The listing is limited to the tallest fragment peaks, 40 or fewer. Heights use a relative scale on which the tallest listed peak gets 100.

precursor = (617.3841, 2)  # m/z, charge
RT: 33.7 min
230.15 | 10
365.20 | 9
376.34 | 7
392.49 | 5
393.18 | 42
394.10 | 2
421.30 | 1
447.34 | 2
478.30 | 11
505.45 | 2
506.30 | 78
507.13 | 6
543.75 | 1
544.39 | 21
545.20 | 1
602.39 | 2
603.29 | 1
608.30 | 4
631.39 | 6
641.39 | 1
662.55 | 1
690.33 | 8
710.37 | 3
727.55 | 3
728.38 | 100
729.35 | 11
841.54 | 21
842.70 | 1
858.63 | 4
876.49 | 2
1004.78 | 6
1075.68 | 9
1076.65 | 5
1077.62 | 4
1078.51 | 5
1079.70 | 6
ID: [+229.1629]-YLPSPAK[+229.1629]
How sure: almost certain, 99%
Formula: C53[13C]8H98N10[15N]2O14
Theoretical neutral mass: 1232.7535 Da
Matched intensity: 84%
Bond coverage: 6 of 6
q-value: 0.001
Organism: Mus musculus
Observed mass: 1232.754 Da
Peak identities:
365.20	a(1)
376.34	y(1)
393.18	b(1)
394.10	b(1)+i
447.34	y(2)
478.30	a(2)
506.30	b(2)
507.13	b(2)+i
544.39	y(3)
545.20	y(3)+i
608.30	precursor-H2O^2
631.39	y(4)
690.33	b(4)
710.37	y(5)-H2O
728.38	y(5)
729.35	y(5)+i
841.54	y(6)
842.70	y(6)+i
858.63	b(6)

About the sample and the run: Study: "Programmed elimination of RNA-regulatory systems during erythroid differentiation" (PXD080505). Species listed for the study: Homo sapiens and Mus musculus. Sample details: material: sorted blood reticulocytes; method: TMT multiplexed, SPS-MS3 with FAIMS; fraction: BPRP fraction 02. Digestion was done with trypsin. The peptide ions were fragmented by CID. Expect fragment mass errors of up to 0.5 m/z.